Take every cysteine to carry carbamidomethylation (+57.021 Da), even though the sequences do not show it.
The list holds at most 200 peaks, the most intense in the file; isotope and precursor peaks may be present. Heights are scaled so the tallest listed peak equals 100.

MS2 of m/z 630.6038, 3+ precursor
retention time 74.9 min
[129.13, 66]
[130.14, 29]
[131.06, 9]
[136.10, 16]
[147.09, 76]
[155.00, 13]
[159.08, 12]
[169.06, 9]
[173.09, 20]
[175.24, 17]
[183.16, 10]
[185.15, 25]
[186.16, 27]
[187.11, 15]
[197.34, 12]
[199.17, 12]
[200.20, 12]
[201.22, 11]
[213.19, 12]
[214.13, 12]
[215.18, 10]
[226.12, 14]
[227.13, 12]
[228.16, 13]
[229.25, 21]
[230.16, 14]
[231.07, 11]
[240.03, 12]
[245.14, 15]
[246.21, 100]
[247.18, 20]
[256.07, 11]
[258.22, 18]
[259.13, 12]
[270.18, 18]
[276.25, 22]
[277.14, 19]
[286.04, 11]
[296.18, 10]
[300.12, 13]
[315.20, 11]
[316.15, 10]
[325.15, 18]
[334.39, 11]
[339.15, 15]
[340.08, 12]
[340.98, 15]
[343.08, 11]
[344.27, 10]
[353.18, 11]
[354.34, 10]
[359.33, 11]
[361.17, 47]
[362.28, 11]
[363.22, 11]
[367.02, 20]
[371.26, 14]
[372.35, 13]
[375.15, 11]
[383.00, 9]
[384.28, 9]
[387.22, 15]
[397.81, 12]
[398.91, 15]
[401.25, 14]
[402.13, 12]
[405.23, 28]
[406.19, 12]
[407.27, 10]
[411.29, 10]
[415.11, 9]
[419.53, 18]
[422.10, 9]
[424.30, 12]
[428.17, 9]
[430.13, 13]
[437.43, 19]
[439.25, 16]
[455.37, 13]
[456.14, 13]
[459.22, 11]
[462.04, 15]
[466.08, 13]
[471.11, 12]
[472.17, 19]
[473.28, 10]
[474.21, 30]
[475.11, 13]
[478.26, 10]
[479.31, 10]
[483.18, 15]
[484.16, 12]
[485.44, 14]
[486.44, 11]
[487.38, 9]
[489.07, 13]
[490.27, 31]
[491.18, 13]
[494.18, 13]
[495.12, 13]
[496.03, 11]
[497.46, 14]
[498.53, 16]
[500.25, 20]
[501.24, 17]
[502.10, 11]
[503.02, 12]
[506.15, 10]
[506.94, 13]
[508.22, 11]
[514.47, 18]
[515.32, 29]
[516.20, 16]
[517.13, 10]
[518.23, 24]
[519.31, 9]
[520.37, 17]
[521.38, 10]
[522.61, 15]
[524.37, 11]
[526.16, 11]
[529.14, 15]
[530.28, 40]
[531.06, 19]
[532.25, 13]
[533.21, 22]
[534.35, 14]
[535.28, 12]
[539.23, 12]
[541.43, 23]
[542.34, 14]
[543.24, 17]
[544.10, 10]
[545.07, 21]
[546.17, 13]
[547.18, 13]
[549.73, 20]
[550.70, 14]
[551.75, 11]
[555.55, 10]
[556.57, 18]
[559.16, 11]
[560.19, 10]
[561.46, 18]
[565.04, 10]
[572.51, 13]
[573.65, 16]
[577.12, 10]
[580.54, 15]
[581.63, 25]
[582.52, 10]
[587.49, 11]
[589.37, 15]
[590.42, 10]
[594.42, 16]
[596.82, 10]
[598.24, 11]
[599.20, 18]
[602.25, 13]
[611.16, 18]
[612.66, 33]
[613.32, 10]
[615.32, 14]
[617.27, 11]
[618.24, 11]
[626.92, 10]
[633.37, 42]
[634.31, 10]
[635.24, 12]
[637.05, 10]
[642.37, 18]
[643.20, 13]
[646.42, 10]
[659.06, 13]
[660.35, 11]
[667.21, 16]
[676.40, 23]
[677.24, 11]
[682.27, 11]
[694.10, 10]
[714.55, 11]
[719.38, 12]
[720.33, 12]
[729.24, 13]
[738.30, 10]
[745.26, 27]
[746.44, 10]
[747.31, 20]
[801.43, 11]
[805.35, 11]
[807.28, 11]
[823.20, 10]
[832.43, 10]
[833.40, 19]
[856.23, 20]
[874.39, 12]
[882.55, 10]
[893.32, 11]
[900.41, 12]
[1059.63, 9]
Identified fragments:
ion	m/z
y1 +K	147.09
y2 +V	246.21
y3 +D	361.17
y4 +E	490.27
y6 +GE	676.40
b3 +KFE	405.23
b5 +ID	633.37
b9++	524.37
y1-H2O	129.13
y3 M+1	362.28
y4 M+1	491.18
b5 M+1	634.31
y6 M+1	677.24
Candidate: KFEIDNGNES(+79.97)GEEDVK (prob. 99%)
PTMs: phosphorylation on S10; Molecular formula: C75H117N20O35P; Calculated mass: 1888.7728 Da; Protein: tRNA (uracil-O(2)-)-methyltransferase (TRM44, Q02648); Species: Saccharomyces cerevisiae; Measured neutral mass: 1888.790 Da; Order not shown by the fragments: K1-E3, I4-D5, N6-E9, G11-E12

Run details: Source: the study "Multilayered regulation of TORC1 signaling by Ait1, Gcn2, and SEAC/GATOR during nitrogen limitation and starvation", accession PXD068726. The sample analysed here came from Saccharomyces cerevisiae. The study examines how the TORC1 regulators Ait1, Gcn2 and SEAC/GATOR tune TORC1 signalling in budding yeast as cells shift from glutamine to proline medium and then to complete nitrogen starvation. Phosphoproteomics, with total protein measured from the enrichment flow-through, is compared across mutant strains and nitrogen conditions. Digest: trypsin. MS/MS acquired on Orbitrap Fusion Lumos. Fragment masses are of low resolution, good to about 0.5 m/z.